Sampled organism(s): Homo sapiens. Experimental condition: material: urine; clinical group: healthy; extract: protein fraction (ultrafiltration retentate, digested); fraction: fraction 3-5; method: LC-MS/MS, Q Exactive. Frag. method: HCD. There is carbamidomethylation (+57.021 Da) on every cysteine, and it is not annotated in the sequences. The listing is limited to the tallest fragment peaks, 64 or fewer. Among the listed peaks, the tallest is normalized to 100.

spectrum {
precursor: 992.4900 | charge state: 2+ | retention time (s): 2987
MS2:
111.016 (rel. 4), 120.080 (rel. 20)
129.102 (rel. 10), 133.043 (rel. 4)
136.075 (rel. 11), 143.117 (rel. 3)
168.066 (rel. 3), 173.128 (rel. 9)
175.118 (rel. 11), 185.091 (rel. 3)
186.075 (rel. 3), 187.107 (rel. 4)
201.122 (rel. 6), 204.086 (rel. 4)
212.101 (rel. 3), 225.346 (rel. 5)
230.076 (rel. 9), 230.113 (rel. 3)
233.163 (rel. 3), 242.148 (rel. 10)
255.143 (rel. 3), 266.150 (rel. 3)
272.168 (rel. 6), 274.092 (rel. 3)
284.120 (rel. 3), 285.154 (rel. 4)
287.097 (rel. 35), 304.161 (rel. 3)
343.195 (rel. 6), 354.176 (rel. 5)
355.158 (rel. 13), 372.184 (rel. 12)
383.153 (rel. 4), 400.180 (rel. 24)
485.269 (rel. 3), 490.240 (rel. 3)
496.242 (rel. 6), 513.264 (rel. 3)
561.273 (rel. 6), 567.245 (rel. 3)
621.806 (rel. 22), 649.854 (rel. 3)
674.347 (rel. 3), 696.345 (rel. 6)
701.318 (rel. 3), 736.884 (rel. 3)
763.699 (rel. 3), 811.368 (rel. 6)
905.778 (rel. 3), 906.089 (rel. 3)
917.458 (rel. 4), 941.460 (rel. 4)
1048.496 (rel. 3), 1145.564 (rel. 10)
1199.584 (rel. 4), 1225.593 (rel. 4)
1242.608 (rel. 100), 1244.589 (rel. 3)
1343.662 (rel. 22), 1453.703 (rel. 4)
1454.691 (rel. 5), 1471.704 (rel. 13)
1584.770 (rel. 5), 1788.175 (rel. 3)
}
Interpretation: DNGLLQTPPMGWLAWER
Match probability: 0.99
Chemical formula: C90H134N24O25S; Calculated mass: 1982.9673 Da; Precursor error: -0.9 ppm; From protein: Alpha-N-acetylgalactosaminidase (NAGA, P17050); Protein positions: 19-35; Precursor neutral mass: 1982.965 Da; Order not shown by the fragments: D1-N2, G11-L13
Assigned peaks:
175.118	y(1)
304.161	y(2)
490.240	y(3)
561.273	y(4)
917.458	y(7)
1048.496	y(8)
1145.564	y(9)
1242.608	y(10)
621.806	y(10)^2+
1343.662	y(11)
1471.704	y(12)
1584.770	y(13)
230.076	b(2)
287.097	b(3)
400.180	b(4)
513.264	b(5)
1225.593	y(10)-NH3
1453.703	y(12)-H2O
1454.691	y(12)-NH3
383.153	b(4)-NH3
496.242	b(5)-NH3
372.184	a(4)
485.269	a(5)
212.101	internal QT-H2O
230.113	internal QT
242.148	internal LQ
285.154	internal NGL
343.195	internal LQT